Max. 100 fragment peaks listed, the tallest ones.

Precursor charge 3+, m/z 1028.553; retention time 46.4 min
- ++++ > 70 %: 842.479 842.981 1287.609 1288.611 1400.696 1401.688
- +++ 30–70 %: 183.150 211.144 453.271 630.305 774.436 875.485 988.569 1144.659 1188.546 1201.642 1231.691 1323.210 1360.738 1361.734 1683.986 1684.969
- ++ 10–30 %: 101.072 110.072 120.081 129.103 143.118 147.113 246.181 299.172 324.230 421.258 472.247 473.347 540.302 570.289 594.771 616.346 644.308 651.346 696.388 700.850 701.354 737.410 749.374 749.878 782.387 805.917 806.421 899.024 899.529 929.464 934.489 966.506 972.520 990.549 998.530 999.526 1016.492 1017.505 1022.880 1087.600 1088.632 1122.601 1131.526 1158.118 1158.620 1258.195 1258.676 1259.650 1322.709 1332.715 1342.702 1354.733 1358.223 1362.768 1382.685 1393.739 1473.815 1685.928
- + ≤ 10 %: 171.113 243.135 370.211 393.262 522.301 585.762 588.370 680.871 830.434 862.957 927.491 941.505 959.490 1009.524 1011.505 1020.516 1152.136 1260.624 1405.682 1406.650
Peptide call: LGIHTEMFSDGVLPLIESGVITGEDKVVK
ID confidence: 99%
Mods: none
Elemental formula: C138H227N33O44S
Precursor neutral mass: 3082.637 Da
Residues the ladder does not order: L1-G2, I3-H4, G19-V20, G23-E24, K26-V27
Assigned peaks:
147.113: y1
246.181: y2
473.347: y4
588.370: y5
774.436: y7
875.485: y8
988.569: y9
1144.659: y11
1231.691: y12
616.346: y12^2
1360.738: y13
680.871: y13^2
1473.815: y14
737.410: y14^2
842.479: y16^2
899.024: y17^2
171.113: b2
421.258: b4
522.301: b5
651.346: b6
782.387: b7
929.464: b8
1016.492: b9
1131.526: b10
1188.546: b11
594.771: b11^2
1287.609: b12
644.308: b12^2
1400.696: b13
700.850: b13^2
749.374: b14^2
805.917: b15^2
129.103: y1-18
1323.210: y25-18^2
585.762: b11-18^2
1382.685: b13-18
143.118: a2
393.262: a4
1022.880: prec-17^3
183.150: int LP-28
211.144: int LP
243.135: int IE
324.230: int LPL
453.271: int PLIE
540.302: int PLIES
110.072: imm(H)
120.081: imm(F)
701.354: b13^2 isotope
749.878: b14^2 isotope
806.421: b15^2 isotope
842.981: y16^2 isotope
899.529: y17^2 isotope
1288.611: b12 isotope
1361.734: y13 isotope
1401.688: b13 isotope

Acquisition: Organisms in this study: Cellulophaga lytica and Pseudosulfitobacter pseudonitzschiae. The digestion used trypsin. The instrument in this experiment was Orbitrap Exploris 480; ions were fragmented by HCD.